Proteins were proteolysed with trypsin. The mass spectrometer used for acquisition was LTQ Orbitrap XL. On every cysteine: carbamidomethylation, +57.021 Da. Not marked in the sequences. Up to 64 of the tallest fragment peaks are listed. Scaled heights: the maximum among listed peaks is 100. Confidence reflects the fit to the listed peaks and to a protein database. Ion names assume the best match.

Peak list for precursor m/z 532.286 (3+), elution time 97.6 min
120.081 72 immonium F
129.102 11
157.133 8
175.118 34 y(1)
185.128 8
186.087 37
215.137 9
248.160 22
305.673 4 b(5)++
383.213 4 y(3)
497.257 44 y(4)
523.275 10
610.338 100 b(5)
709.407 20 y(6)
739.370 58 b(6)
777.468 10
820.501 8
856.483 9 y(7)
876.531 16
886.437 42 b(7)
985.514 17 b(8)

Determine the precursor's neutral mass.
By the relation M = (m/z − 1.00728) × 3, M is 1593.836 Da.

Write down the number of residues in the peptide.
Its length is 13 residues.

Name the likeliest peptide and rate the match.
RPLNEEFVLNHAR - 99%

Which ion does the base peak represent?
It is b(5) at m/z 610.338: the first 5 residues (RPLNE), charge 1+.